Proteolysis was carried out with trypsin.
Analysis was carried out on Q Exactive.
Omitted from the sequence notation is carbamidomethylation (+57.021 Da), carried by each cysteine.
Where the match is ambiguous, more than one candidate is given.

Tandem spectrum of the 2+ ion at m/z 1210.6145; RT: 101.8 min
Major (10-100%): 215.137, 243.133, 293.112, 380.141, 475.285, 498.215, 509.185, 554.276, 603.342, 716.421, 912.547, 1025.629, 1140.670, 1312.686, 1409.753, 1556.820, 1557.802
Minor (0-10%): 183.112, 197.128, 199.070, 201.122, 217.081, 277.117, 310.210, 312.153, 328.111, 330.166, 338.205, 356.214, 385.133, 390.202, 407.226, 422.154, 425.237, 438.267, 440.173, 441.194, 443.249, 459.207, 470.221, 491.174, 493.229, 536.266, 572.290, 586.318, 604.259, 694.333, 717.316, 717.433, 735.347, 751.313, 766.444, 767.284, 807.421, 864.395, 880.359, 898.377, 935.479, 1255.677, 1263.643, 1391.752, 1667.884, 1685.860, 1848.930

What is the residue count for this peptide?
Its length is 22 residues.

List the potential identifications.
- ELLSEYEFPGDDLPVIQGSALK (0.99)

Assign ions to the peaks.
ion	m/z
int. LS-H2O	183.112
int. PV	197.128
int. SE-H2O	199.070
int. LS	201.122
a2+	215.137
int. SE	217.081
b2+	243.133
int. EF	277.117
int. EY	293.112
int. LPV	310.210
int. LSE-H2O	312.153
int. LSE	330.166
b3-H2O+	338.205
b3+	356.214
int. SEY	380.141
int. PGDD	385.133
int. EYE	422.154
b4-H2O+	425.237
int. PVIQ	438.267
int. DDLP	441.194
b4+	443.249
y5+	475.285
int. LSEY	493.229
int. PGDDL	498.215
int. SEYE	509.185
b5-H2O+	554.276
b5+	572.290
y6-NH3+	586.318
y6+	603.342
y7+	716.421
b6+	735.347
b7+	864.395
y9+	912.547
y10+	1025.629
y11+	1140.670
y12+	1255.677
y13+	1312.686
y14-H2O+	1391.752
y14+	1409.753
y15+	1556.820
y16+	1685.860
y17+	1848.930